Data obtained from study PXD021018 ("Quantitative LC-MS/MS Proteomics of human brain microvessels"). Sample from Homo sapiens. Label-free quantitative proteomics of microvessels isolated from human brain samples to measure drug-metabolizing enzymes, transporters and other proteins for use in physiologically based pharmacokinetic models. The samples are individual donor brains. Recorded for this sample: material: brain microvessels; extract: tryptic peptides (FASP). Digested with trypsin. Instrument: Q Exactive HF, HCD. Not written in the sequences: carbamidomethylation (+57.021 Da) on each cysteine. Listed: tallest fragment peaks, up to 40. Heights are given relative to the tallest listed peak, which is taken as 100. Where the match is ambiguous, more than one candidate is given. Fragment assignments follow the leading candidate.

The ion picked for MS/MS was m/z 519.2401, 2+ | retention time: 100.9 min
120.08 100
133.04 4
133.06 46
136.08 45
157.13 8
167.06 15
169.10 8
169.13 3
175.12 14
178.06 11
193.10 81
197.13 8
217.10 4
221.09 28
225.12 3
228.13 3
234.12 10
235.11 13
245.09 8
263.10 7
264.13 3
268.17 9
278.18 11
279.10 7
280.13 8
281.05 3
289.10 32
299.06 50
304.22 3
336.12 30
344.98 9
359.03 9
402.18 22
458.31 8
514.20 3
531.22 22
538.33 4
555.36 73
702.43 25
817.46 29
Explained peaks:
- imm(F), 120.08
- a1, 133.04
- y1, 133.06
- y2-NH3, 263.10
- y2, 280.13
- b2, 289.10
- b3, 402.18
- b4-NH3, 514.20
- b4, 531.22
Peptide candidates: {"CQLEINFN": "98%"}
Mods: only the fixed ones; Chemical formula: C44H68N12O15S; Intensity explained: 31%; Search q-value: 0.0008; Measured neutral mass: 1036.466 Da; Termini: one end was not made by the enzyme; Residues whose order the peaks leave open: C1-Q2, I5-N6